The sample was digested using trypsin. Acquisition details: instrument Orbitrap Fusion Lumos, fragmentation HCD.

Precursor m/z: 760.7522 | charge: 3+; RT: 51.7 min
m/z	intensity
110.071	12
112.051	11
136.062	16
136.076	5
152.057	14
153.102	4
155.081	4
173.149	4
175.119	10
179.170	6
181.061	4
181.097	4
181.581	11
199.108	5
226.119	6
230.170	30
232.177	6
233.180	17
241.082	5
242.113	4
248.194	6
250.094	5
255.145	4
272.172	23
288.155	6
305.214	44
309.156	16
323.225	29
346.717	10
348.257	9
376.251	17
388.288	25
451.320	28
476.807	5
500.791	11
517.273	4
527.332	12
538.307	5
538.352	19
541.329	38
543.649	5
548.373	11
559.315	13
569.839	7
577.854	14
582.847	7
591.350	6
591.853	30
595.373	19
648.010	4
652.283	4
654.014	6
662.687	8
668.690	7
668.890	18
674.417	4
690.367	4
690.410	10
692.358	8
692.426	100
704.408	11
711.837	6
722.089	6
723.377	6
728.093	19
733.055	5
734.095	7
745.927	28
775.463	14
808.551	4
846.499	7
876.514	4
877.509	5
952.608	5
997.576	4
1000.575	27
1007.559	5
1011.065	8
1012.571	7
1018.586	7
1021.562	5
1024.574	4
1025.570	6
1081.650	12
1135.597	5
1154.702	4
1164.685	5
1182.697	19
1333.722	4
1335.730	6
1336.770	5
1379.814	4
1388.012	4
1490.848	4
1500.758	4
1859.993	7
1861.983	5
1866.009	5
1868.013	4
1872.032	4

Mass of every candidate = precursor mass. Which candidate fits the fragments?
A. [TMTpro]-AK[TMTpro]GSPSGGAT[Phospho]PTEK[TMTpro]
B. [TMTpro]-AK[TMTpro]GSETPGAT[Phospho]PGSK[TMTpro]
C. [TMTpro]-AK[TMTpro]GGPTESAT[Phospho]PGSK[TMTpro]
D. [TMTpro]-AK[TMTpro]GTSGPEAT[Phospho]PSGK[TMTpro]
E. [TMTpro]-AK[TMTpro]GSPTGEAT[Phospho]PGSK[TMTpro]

Answer: B
Count of matched b and y ions: 5 for A, 16 for B, 10 for C, 10 for D and 12 for E.

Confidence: 99%
Peak labels:
451.320 y1
538.352 y2
595.373 y3
692.426 y4
346.717 y4^2
376.251 b1
808.551 b2
952.608 b4
476.807 b4^2
1081.650 b5
541.329 b5^2
1182.697 b6
591.853 b6^2
1336.770 b8
668.890 b8^2
704.408 b9^2
674.417 y4-H2O
775.463 y5-H3PO4
846.499 y6-H3PO4
1000.575 y8-H3PO4
500.791 y8-H3PO4^2
1164.685 b6-H2O
582.847 b6-H2O^2
1490.848 b10-H3PO4
745.927 b10-H3PO4^2
348.257 a1
1154.702 a6
728.093 prec-H3PO4^3
155.081 PG internal
181.097 TP-H2O internal
199.108 TP internal
226.119 PGA internal
242.113 PGS internal
305.214 tag ion